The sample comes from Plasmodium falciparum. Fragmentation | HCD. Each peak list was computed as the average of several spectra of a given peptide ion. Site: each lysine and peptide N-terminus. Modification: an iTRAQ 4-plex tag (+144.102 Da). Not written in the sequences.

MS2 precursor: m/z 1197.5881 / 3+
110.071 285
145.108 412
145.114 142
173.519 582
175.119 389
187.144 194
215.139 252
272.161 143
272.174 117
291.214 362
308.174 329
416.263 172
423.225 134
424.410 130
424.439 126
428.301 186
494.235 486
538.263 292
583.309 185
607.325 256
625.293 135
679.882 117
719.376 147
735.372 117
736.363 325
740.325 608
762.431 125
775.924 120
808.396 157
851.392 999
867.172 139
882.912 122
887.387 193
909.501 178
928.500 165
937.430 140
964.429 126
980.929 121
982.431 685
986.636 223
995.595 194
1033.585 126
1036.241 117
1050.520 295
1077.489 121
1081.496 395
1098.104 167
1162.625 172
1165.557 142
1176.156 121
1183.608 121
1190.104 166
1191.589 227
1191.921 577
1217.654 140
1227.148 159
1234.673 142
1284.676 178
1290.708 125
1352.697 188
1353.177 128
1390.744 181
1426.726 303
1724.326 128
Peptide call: YTESDFHDEEEKELIKDIENNLYER
P(correct): 0.99
Competing matches: none close
Modified residues: only the fixed ones
Formula: C149[13C]9H240N37[15N]3O55
Theoretical neutral mass: 3589.7426 Da
Explained intensity: 35%
Backbone bonds with an ion: 13 of 24
Residues the ladder does not order: T2-E3, H7-E13, N20-E24
Annotation: 175.119 y1 +R, 808.396 y6, 937.430 y7 +E, 1050.520 y8 +I, 1165.557 y9 +D, 719.376 y10^2 +K, 775.924 y11^2 +I, 1352.697 y19^2, 308.174 b1 +Y, 538.263 b3 +TE, 625.293 b4 +S, 740.325 b5 +D, 887.387 b6 +F, 964.429 b13^2, 1077.489 b15^2 +LI, 1217.654 y17-18^2, 1191.589 precursor-18^3, 1191.921 precursor-17^3, 110.071 imm(H), 145.108 tag ion, 1353.177 y19^2 13C